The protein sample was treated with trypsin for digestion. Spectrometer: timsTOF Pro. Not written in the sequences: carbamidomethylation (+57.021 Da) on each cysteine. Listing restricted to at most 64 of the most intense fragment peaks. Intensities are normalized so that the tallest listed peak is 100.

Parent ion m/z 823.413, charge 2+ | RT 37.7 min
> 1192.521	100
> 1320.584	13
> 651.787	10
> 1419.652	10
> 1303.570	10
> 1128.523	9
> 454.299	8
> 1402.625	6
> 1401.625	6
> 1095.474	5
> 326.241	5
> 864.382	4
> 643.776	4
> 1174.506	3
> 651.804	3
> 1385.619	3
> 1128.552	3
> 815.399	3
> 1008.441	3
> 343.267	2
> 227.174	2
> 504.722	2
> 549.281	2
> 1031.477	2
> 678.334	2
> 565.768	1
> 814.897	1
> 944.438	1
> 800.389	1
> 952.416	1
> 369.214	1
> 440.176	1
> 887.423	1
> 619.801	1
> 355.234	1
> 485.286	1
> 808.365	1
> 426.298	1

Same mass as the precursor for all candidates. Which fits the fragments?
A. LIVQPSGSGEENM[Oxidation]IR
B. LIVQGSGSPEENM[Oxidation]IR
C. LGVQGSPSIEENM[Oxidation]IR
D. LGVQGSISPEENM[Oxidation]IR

LIVQPSGSGEENM[Oxidation]IR, listed as A. Matched b and y ions: 12 for A, 8 for B, 2 for C and 2 for D.

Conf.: confident
Fragment assignments: b2 227.17; b3 326.24; b4 454.30; y9²⁺ 504.72; y4 549.28; y12-H2O²⁺ 651.79; y5 678.33; y7-CH4SO 800.39; precursor-NH3²⁺ 814.90; y7 864.38; y8-CH4SO 887.42; y9-CH4SO 944.44; y9 1008.44; y10-CH4SO 1031.48; y10 1095.47; y11-CH4SO 1128.52; y11-H2O 1174.51; y11 1192.52; y12-NH3 1303.57; y12 1320.58; y13-H2O 1401.63; y13-NH3 1402.63; y13 1419.65